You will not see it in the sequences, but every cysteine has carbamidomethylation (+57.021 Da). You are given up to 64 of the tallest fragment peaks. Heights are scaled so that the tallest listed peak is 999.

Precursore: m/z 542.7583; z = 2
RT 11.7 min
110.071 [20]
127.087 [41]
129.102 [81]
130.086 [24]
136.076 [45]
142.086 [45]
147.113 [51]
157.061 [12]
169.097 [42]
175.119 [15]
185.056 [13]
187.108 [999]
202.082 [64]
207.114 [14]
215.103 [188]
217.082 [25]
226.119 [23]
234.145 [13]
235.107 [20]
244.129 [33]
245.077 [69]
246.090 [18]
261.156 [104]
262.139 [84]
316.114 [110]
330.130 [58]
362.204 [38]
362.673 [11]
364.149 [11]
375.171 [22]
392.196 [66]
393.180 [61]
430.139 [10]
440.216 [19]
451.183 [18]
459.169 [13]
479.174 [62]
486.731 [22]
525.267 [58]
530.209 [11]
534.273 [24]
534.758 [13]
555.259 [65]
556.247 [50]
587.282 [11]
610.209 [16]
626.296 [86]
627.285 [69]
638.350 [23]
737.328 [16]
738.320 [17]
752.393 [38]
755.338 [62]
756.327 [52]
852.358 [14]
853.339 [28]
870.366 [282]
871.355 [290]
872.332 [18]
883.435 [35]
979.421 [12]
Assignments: {"y1 +K": 147.113, "y2 +S": 234.145, "y4 +GA": 362.204, "y5 +Y": 525.267, "y6 +I": 638.350, "y7 +N": 752.393, "y8 +M": 883.435, "b2 +SN": 202.082, "y1-H2O": 129.102, "y1-NH3": 130.086, "b2-NH3": 185.056, "b4-NH3": 430.139, "Imm-Y": 136.076}
Top candidate: SNMNIYGASK [good]
PTMs: none
Calculated mass: 1083.5019 Da
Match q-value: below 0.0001
Order not fixed by the main ion series: S1-N2, G7-A8
Probable second peptide in the scan: DVDEAYMNK, charge 2, m/z 542.73; its peaks: b2 215.103, y2 261.156, b3 330.130, y3 392.196, b4 459.169, b5 530.209, y4 555.259, y5 626.296, y6 755.338, y7 870.366

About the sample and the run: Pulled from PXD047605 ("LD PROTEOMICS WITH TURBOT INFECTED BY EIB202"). Sample organism: Scophthalmus maximus. Sample conditions: material: liver lipid droplets; time: 48 hours post-injection; treatment: PBS injection (control). The digestion used trypsin. Which instrument and fragmentation? Q Exactive HF and HCD.